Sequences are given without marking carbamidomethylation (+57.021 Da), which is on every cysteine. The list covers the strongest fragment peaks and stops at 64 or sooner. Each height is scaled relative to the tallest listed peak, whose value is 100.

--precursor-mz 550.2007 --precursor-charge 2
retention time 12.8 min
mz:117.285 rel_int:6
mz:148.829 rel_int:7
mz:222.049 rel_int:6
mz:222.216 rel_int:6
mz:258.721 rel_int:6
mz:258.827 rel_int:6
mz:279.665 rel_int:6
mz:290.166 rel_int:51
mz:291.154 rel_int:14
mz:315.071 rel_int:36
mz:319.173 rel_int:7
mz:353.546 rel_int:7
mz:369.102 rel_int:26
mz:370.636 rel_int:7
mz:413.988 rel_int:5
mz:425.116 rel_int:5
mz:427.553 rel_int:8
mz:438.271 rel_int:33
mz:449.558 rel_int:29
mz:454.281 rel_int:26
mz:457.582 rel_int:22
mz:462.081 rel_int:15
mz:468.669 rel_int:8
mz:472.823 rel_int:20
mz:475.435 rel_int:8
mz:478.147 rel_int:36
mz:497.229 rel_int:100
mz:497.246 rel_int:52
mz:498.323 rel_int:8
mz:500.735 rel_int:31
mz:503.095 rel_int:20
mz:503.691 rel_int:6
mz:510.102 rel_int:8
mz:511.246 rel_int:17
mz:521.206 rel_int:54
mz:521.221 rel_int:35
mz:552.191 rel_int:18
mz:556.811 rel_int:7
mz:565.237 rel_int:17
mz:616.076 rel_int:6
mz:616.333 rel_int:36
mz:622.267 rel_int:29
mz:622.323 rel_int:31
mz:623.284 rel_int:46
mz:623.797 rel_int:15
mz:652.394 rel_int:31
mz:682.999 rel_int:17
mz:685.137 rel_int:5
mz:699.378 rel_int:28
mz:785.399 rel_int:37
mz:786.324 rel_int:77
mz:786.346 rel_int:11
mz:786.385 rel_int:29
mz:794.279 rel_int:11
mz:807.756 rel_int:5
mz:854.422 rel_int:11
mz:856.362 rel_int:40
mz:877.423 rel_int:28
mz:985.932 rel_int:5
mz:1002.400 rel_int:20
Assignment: Y[+79.9663]AYTGECR
Confidence in the match: confident
Chemical formula: C43H63N12O18PS
Calculated monoisotopic mass: 1098.3842 Da
Precursor mass error: +2.4 ppm
Share of listed intensity explained: 15%
Bond coverage: 4 of 7
Protein: DNA-directed RNA polymerase II subunit RPB2 (POLR2B, P30876)
Order taken from the database: G5-R8
Peaks accounted for:
ion	m/z
b2	315.071
b3	478.147
y4	521.206
y5	622.267
y7	856.362

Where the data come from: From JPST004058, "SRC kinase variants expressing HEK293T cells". The specimen is from Homo sapiens. HEK293T cells expressing GFP-fused SRC kinase domain variants were compared with GFP-only control cells. Phosphopeptides were enriched and analysed by phosphoproteomics to study the effects of the variants. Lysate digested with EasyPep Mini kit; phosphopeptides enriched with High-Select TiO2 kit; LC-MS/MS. The sample: strain: HEK293T; material: cell lysate; extract: TiO2 phosphopeptide enrichment. The sample was digested using trypsin.